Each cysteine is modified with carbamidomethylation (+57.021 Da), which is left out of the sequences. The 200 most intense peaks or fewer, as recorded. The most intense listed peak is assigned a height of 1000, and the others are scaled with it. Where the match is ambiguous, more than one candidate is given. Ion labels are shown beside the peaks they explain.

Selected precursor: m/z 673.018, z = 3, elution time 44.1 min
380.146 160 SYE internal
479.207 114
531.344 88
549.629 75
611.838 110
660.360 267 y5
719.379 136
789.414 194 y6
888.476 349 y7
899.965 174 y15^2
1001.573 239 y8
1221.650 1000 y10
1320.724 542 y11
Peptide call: FASYEVVGYLVEELRDK, 0.90
PTMs: none; Formula: C93H141N21O29; Intensity explained: 85%; Neutral mass: 2016.032 Da

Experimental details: The biological source of the sample is Arabidopsis thaliana. Conditions of this sample: strain: Col-0; time: 2.5 weeks growth; medium: soil, 16 hour photoperiod. Digestion enzyme: trypsin. Mass spectrometer used: Q Exactive.